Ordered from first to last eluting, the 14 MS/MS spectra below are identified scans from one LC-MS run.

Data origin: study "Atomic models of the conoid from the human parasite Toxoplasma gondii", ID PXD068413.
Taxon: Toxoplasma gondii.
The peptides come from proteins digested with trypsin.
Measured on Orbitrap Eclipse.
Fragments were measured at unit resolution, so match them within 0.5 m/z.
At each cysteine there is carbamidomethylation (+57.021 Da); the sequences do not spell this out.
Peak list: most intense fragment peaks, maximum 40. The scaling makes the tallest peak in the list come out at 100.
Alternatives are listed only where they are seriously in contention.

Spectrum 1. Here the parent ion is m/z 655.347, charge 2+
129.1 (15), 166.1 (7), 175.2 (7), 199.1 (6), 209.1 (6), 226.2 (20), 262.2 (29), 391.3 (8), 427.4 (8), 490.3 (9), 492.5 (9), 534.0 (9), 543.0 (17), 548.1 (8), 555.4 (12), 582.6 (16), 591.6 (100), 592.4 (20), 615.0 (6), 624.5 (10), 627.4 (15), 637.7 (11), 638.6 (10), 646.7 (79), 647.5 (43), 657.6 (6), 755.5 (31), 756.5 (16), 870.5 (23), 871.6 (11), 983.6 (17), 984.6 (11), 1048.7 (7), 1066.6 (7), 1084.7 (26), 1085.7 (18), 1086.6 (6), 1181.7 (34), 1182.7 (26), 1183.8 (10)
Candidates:
* KPTLDQHVESR: very strong
Fragment annotation: 175.2 y1; 262.2 y2; 391.3 y3; 490.3 y4; 627.4 y5; 755.5 y6; 870.5 y7; 983.6 y8; 492.5 y8++; 1084.7 y9; 543.0 y9++; 1181.7 y10; 591.6 y10++; 226.2 b2; 555.4 b5; 1048.7 b9; 1066.6 y9-H2O; 534.0 y9-H2O++; 582.6 y10-H2O++; 209.1 b2-NH3; 646.7 prec-H2O++; 756.5 y6 isotope; 871.6 y7 isotope; 984.6 y8 isotope; 1085.7 y9 isotope; 1182.7 y10 isotope

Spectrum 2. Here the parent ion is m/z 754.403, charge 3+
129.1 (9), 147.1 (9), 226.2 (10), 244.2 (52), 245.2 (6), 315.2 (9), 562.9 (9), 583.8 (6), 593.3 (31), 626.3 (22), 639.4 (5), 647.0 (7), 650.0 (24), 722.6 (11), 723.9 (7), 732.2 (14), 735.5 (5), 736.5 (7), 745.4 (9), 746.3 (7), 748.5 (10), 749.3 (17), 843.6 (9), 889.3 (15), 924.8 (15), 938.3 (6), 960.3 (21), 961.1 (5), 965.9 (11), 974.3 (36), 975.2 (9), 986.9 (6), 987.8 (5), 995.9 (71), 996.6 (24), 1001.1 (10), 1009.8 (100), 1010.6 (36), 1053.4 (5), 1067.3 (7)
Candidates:
* RPVSTVQGSHSRPAGVCVAAPK: strong
Fragment annotation: 147.1 y1; 244.2 y2; 315.2 y3; 1053.4 y21++; 647.0 b12++; 889.3 b17++; 593.3 b17+++; 938.3 b18++; 626.3 b18+++; 974.3 b19++; 650.0 b19+++; 1009.8 b20++; 129.1 a1 or y1-H2O; 226.2 a2 or y2-H2O; 748.5 prec-H2O+++

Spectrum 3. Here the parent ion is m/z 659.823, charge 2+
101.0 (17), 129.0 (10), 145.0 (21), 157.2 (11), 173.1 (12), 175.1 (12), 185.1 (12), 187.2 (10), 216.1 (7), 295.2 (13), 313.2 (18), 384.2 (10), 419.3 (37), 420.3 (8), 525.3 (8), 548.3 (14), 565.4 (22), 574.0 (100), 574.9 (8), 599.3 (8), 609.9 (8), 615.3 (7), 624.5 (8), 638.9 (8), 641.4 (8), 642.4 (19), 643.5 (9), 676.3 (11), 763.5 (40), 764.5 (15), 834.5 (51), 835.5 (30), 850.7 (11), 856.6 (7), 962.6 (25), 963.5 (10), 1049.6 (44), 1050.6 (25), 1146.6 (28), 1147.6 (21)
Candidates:
* TAPSQASQEPFR: very strong
Fragment annotation: 175.1 y1; 419.3 y3; 548.3 y4; 676.3 y5; 763.5 y6; 834.5 y7; 962.6 y8; 1049.6 y9; 525.3 y9++; 1146.6 y10; 574.0 y10++; 173.1 b2; 157.2 y1-H2O; 145.0 a2; 615.3 a7; 420.3 y3 isotope; 764.5 y6 isotope; 835.5 y7 isotope; 963.5 y8 isotope; 1050.6 y9 isotope; 1147.6 y10 isotope

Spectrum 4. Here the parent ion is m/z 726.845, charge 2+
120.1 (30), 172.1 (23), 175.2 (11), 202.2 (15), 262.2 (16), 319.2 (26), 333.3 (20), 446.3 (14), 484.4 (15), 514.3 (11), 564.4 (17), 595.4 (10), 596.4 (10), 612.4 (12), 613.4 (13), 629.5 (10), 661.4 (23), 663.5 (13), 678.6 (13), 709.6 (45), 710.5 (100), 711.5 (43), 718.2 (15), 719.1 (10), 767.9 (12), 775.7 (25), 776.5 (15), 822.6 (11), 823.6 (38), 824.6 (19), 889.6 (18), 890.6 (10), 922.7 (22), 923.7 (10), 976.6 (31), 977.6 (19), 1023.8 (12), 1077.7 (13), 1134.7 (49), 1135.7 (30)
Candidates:
* NGFGTSNNSQLASR: very strong
Fragment annotation: 175.2 y1; 262.2 y2; 333.3 y3; 446.3 y4; 661.4 y6; 775.7 y7; 889.6 y8; 976.6 y9; 1077.7 y10; 1134.7 y11; 172.1 b2; 319.2 b3; 564.4 b6; 718.2 prec-H2O++; 120.1 immonium F; 776.5 y7 isotope; 890.6 y8 isotope; 977.6 y9 isotope; 1135.7 y11 isotope

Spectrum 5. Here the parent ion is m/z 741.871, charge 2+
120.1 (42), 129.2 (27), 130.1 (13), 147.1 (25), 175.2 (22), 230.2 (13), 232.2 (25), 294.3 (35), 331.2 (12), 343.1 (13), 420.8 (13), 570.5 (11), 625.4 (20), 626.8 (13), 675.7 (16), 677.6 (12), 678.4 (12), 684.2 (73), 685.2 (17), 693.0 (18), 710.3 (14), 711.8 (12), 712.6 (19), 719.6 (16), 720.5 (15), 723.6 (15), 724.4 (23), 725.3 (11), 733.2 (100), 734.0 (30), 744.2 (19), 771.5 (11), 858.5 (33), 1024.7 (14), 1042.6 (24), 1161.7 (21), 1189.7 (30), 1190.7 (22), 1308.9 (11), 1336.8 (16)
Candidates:
* RAAEQAGSSPSFFK: strong
Fragment annotation: 147.1 y1; 294.3 y2; 625.4 y5; 712.6 y6; 684.2 b7; 771.5 b8; 858.5 b9; 1042.6 b11; 1189.7 b12; 1336.8 b13; 1024.7 b11-H2O; 129.2 a1 or y1-H2O; 733.2 prec-H2O++; 120.1 immonium F; 685.2 b7 isotope; 1190.7 b12 isotope

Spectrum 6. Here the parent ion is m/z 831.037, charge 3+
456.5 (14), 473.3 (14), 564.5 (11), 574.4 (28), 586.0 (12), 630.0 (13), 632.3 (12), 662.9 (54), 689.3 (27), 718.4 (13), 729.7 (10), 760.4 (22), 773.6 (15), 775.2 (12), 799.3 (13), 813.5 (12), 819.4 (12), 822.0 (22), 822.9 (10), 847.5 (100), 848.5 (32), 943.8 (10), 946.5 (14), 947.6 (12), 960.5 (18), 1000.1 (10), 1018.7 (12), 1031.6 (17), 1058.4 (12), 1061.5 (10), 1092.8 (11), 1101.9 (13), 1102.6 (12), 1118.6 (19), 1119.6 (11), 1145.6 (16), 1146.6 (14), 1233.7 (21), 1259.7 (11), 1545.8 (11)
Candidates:
* SGGSAEERGEAGGLDGDVSADTGGPSR: very strong
Fragment annotation: 473.3 y5; 574.4 y6; 689.3 y7; 760.4 y8; 847.5 y9; 946.5 y10; 1061.5 y11; 1118.6 y12; 1233.7 y13; 1101.9 y23++; 960.5 b10; 1031.6 b11; 630.0 b14++; 1545.8 b17; 773.6 b17++; 822.0 y18-H2O++; 564.5 b13-H2O++; 1145.6 y24++ or b13; 848.5 y9 isotope; 1119.6 y12 isotope

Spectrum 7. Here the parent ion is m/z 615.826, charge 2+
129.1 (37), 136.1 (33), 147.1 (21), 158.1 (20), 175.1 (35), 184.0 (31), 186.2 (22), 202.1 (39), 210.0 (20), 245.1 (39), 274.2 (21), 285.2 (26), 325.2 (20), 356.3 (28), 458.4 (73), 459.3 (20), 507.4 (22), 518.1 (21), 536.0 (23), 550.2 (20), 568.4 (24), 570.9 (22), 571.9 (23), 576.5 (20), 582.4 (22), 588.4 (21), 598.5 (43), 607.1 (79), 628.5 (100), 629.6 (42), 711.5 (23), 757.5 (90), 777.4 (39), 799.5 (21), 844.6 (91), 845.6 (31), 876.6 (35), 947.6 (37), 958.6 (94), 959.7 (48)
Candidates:
* GSGANSEGIALVR: very strong
Fragment annotation: 175.1 y1; 274.2 y2; 458.4 y4; 628.5 y6; 757.5 y7; 844.6 y8; 958.6 y9; 202.1 b3; 158.1 y1-NH3; 184.0 b3-H2O; 607.1 prec-H2O++; 459.3 y4 isotope; 629.6 y6 isotope; 845.6 y8 isotope; 959.7 y9 isotope

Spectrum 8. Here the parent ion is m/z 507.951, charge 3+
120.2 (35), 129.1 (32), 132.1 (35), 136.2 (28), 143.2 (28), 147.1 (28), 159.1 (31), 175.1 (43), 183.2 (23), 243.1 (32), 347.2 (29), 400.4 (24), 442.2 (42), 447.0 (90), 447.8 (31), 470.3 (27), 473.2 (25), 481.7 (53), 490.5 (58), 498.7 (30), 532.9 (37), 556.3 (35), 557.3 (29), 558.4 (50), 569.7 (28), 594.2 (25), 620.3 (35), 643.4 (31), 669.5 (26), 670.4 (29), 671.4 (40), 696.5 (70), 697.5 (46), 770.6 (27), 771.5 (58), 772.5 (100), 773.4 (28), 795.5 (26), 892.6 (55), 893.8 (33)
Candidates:
* LGISSGDPVGTHILR: strong
Fragment annotation: 175.1 y1; 696.5 y6; 795.5 y7; 892.6 y8; 447.0 y8++; 532.9 y10++; 620.3 y12++; 470.3 y14+++; 442.2 b10++; 143.2 a2; 893.8 y8 isotope

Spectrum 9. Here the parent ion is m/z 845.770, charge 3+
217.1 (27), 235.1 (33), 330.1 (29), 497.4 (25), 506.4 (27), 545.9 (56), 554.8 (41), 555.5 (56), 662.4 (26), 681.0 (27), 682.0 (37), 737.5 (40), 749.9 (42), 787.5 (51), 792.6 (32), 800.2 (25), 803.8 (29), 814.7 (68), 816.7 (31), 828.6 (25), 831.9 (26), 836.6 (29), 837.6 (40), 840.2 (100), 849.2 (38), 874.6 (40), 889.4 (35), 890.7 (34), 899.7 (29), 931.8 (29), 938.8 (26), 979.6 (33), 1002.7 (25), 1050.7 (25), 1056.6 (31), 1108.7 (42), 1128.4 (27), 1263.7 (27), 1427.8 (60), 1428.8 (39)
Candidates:
* TRPSAAPSAVSSLSDPHSPALSFPR: strong
Fragment annotation: 506.4 y4; 787.5 y7; 874.6 y8; 1108.7 y10; 849.2 y16++; 938.8 b10; 1427.8 b15; 554.8 b17+++ or y10++; 1428.8 b15 isotope

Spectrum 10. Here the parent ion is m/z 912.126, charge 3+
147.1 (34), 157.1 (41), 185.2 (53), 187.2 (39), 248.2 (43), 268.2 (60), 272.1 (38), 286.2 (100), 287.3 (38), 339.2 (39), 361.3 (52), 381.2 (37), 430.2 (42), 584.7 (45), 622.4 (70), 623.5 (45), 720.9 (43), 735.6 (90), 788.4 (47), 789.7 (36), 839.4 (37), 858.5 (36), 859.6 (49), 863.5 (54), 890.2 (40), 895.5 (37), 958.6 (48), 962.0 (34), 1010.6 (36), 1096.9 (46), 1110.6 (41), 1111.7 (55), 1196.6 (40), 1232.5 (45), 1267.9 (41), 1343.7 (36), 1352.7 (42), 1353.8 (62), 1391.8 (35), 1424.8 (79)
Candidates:
* EAAASLQRPLLSGPPEEEAGNAEELR: strong
Fragment annotation: 788.4 y7; 859.6 y8; 1343.7 y12; 720.9 y13++; 1096.9 y20++; 1196.6 y22++; 1232.5 y23++; 1267.9 y24++; 272.1 b3; 430.2 b5; 1391.8 b14; 157.1 y1-H2O

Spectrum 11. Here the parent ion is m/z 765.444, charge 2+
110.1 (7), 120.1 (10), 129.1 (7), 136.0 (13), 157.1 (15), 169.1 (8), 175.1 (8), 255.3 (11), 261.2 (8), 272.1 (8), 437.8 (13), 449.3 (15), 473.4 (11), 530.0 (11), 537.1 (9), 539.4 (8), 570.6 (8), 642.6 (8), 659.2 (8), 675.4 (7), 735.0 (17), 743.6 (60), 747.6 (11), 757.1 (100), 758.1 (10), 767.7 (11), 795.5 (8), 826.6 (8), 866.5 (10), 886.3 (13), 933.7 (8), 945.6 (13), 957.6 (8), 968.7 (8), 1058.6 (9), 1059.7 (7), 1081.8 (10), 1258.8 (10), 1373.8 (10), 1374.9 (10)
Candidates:
* RYELAAVAALVTPR: very strong
Fragment annotation: 175.1 y1; 272.1 y2; 826.6 y8; 968.7 y10; 1081.8 y11; 1373.8 y13; 449.3 b3; 437.8 b8++; 945.6 b9; 473.4 b9++; 1058.6 b10; 530.0 b10++; 1258.8 b12; 157.1 y1-H2O; 255.3 y2-NH3; 129.1 a1; 136.0 immonium Y; 1059.7 b10 isotope; 1374.9 y13 isotope

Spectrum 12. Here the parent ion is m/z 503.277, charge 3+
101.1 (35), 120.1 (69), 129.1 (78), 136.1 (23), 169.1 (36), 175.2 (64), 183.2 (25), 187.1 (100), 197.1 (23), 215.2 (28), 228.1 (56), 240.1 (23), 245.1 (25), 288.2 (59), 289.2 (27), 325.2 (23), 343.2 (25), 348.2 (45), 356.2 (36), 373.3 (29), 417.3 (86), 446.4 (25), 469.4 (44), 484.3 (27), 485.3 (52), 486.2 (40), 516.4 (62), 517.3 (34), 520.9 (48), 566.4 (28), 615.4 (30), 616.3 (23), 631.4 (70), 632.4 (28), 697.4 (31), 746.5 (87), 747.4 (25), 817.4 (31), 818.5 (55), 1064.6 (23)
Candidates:
* NLQLPPVDDEVLR: very strong
Fragment annotation: 175.2 y1; 288.2 y2; 516.4 y4; 631.4 y5; 746.5 y6; 697.4 y12++; 228.1 b2; 356.2 b3; 469.4 b4; 566.4 b5; 632.4 y5 isotope; 747.4 y6 isotope

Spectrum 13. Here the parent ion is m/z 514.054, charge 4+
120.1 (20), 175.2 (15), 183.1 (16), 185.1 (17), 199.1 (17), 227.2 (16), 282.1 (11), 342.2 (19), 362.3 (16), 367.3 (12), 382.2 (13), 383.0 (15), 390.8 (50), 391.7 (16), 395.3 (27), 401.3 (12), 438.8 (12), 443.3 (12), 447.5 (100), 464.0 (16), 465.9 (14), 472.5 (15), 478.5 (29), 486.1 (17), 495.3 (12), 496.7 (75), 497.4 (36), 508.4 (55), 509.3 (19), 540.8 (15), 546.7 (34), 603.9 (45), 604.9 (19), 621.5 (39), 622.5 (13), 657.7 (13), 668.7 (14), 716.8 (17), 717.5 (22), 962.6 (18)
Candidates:
* IPALLLPEDVVIGPTGHRR: very strong
Fragment annotation: 175.2 y1; 362.3 y6++; 390.8 y7++; 447.5 y8++; 496.7 y9++; 546.7 y10++; 603.9 y11++; 668.7 y12++; 716.8 y13++; 478.5 y13+++; 282.1 b3; 395.3 b4; 508.4 b5; 621.5 b6; 962.6 b9; 183.1 a2; 367.3 a4; 509.3 b5 isotope; 622.5 b6 isotope

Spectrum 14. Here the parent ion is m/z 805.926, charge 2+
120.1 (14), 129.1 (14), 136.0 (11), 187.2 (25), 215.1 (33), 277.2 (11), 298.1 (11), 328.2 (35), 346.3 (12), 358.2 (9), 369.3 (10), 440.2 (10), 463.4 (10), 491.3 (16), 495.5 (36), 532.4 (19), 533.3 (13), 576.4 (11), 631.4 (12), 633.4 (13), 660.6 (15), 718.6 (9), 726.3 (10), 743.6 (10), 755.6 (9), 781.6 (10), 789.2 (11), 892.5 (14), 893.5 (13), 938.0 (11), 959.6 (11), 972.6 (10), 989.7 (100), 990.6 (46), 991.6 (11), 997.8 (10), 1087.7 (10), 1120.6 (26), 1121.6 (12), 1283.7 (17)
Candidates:
* TLLYMPPSLFLCR: very strong
Fragment annotation: 892.5 y7; 989.7 y8; 495.5 y8++; 1120.6 y9; 1283.7 y10; 755.6 y12++; 215.1 b2; 328.2 b3; 491.3 b4; 972.6 y8-NH3; 187.2 a2; 463.4 a4; 120.1 immonium F; 136.0 immonium Y; 990.6 y8 isotope; 1121.6 y9 isotope